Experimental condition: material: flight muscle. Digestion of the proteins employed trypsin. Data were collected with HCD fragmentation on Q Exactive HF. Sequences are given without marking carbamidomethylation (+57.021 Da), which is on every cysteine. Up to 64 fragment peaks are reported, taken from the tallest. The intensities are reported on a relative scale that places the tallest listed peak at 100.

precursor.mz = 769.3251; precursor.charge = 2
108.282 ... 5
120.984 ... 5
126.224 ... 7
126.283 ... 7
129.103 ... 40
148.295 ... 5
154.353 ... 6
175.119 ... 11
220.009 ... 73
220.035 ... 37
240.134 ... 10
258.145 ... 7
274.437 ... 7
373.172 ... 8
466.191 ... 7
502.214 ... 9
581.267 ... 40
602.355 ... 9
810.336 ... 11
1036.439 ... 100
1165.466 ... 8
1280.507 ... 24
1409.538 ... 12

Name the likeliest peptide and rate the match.
KEDEPEGGDGGYER, firm, 99%

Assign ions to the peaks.
175.119 [y_1] | 240.134 [b_2-H2O] | 258.145 [b_2] | 373.172 [b_3] | 502.214 [b_4] | 581.267 [y_5] | 810.336 [y_8] | 1036.439 [y_10] | 1165.466 [y_11] | 1280.507 [y_12] | 1409.538 [y_13]

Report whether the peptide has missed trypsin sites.
Yes, 1: after K1.

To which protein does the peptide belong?
Stretchin-Mlck, isoform R (Strn-Mlck, A1ZA73), residues 943 to 956.